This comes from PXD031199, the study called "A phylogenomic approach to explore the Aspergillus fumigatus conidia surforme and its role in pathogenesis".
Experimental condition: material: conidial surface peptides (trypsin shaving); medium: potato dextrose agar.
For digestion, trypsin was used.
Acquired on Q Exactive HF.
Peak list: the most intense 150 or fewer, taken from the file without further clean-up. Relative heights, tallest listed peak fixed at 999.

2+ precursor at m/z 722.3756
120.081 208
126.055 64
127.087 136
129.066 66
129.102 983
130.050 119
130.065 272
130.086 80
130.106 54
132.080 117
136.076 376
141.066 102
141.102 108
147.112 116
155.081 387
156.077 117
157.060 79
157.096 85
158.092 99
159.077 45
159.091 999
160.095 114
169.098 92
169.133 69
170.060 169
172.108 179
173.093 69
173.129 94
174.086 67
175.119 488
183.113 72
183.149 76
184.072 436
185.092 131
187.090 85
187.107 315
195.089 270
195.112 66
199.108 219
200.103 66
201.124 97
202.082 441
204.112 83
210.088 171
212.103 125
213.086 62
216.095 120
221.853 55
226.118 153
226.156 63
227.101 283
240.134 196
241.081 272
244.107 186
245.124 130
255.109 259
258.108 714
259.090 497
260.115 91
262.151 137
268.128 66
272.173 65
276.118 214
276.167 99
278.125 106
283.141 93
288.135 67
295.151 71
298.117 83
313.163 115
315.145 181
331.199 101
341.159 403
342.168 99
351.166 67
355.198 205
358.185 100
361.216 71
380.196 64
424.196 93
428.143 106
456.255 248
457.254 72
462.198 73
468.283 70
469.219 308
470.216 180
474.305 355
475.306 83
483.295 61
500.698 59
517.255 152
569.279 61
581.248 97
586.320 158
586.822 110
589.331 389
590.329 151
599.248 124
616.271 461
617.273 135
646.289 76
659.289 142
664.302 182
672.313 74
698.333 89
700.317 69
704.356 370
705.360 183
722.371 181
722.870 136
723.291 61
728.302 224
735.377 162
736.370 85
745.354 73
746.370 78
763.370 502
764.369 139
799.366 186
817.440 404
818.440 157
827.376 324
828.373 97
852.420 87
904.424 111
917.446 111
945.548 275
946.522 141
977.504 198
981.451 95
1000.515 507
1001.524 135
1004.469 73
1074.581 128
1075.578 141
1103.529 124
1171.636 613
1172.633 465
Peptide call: GGSAPEKIDDIVSR
Certainty: uncertain
Other possibilities: GGSAPEKLDDIVSR (uncertain)
These differ only by I and L, which have the same mass.
Matched peaks, assuming the first: [(158.09, "y1-NH3"), (174.09, "a3"), (175.12, "y1"), (184.07, "b3-H2O"), (202.08, "b3"), (245.12, "y2-NH3"), (255.11, "b4-H2O"), (262.15, "y2"), (355.20, "PEK internal"), (361.22, "y3"), (468.28, "PEKI internal"), (474.31, "y4"), (475.31, "y4 isotope"), (586.32, "y10^2"), (586.82, "y10^2 isotope"), (589.33, "y5"), (590.33, "y5 isotope"), (698.33, "PEKIDD internal"), (704.36, "y6"), (705.36, "y6 isotope"), (722.37, "p^2"), (722.87, "p^2 isotope"), (817.44, "y7"), (818.44, "y7 isotope"), (945.55, "y8"), (1074.58, "y9"), (1075.58, "y9 isotope"), (1171.64, "y10"), (1172.63, "y10 isotope")]